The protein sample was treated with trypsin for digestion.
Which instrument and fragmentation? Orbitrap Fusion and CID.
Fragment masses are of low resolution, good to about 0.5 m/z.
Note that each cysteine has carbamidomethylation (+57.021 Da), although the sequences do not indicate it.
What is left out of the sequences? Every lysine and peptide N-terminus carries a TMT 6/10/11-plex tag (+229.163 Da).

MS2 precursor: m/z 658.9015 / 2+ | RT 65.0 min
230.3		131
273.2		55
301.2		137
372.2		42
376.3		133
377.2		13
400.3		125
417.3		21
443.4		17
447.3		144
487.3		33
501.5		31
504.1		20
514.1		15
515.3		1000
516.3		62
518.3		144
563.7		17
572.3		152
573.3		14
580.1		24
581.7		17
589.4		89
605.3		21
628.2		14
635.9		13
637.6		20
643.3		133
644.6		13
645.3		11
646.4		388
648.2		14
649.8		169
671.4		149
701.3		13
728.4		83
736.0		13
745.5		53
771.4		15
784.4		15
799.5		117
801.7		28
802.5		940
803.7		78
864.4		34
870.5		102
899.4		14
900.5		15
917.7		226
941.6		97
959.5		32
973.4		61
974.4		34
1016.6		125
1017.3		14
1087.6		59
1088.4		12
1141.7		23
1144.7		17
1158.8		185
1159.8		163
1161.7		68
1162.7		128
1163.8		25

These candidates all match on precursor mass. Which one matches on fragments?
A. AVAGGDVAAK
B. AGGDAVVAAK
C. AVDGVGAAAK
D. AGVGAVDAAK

C. The b and y ion matches total 10 for A, 9 for B, 18 for C and 11 for D.

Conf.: firm
What each peak is:
  376.3 y1 +K
  447.3 y2 +A
  518.3 y3 +A
  589.4 y4 +A
  646.4 y5 +G
  745.5 y6 +V
  802.5 y7 +G
  917.7 y8 +D
  1016.6 y9 +V
  301.2 b1 +A
  400.3 b2 +V
  515.3 b3 +D
  572.3 b4 +G
  671.4 b5 +V
  728.4 b6 +G
  799.5 b7 +A
  870.5 b8 +A
  941.6 b9 +A
  273.2 a1
  372.2 a2
  487.3 a3
  643.3 a5
  649.8 precursor-H2O++
  377.2 y1 isotope
  516.3 b3 isotope
  573.3 b4 isotope